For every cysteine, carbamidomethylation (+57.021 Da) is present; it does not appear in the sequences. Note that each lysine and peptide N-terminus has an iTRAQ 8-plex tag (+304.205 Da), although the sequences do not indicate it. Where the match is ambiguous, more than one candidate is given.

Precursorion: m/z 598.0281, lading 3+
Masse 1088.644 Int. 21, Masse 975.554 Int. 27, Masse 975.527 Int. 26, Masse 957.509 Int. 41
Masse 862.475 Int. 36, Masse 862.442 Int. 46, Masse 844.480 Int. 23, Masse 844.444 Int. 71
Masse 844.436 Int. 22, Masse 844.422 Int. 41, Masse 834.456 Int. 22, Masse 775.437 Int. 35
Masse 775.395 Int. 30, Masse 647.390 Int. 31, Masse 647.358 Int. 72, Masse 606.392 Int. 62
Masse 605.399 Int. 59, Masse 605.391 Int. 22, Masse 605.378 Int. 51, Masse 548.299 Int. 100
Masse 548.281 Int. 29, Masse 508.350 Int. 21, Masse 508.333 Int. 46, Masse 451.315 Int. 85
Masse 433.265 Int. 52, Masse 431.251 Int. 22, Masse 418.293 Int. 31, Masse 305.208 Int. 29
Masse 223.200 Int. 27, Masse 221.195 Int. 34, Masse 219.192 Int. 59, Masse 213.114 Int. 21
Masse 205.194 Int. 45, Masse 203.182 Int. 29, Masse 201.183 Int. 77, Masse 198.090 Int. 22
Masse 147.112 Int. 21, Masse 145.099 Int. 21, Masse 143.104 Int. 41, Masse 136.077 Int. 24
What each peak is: y1 451.315, y2 508.333, y3 605.391, b1 433.265, b2 548.299, b3 647.358, b4 775.437, b5 862.442, b6 975.554, b7 1088.644, b5-H2O 844.444, a5 834.456, cleaved tag 305.208
Match: QDVQSLLVPGK
Conf.: confident, 99%
Elemental formula: C66[13C]14H138N20[15N]2O23
Precursor error: -5.1 ppm
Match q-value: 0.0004
Protein: Saccharopine dehydrogenase (NAD(+), L-glutamate-forming) (AASS, A0ABI7W0N0)
Protein positions: 396-406
Order not fixed by the main ion series: none

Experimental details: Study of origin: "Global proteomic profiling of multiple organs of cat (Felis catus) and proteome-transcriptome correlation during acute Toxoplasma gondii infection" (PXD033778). The specimen is from Felis catus. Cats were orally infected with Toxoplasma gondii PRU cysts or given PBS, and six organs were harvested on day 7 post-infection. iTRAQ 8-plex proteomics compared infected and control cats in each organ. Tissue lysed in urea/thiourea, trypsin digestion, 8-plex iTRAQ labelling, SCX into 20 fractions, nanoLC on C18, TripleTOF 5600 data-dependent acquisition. Conditions of this sample: time: 7 days post-infection. Proteolysis: trypsin. The experiment used TripleTOF 5600 as its mass spectrometer.